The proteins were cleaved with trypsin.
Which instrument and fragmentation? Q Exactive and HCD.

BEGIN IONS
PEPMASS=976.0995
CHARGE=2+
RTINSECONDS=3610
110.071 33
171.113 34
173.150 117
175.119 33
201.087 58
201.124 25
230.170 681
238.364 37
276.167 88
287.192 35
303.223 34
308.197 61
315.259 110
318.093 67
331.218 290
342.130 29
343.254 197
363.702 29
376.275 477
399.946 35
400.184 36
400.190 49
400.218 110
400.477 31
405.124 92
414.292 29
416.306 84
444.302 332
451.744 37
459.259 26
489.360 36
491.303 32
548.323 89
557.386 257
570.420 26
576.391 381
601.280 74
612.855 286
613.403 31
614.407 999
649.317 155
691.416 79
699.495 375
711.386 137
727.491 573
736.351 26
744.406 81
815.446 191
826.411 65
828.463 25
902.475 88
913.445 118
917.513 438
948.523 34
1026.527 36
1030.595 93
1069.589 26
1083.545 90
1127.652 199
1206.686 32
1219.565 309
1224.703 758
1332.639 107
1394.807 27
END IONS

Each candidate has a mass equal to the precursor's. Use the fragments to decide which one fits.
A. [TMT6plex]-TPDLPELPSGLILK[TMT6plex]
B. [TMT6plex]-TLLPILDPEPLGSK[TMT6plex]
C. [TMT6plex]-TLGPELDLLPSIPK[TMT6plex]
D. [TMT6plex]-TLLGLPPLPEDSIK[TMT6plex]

Option: D; peptide: [TMT6plex]-TLLGLPPLPEDSIK[TMT6plex].

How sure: 99%
Matched peaks: 171.113 int. LG; 201.124 int. SI; 230.170 cleaved tag; 303.223 a1; 308.197 int. LPP; 331.218 b1; 342.130 int. PED; 376.275 y1; 416.306 a2; 444.302 b2; 489.360 y2; 557.386 b3; 576.391 y3; 612.855 y9 2+; 614.407 b4; 649.317 int. PPLPED; 691.416 y4; 699.495 a5; 727.491 b5; 917.513 y6; 1030.595 y7; 1127.652 y8; 1206.686 y9-H2O; 1224.703 y9; 1394.807 y11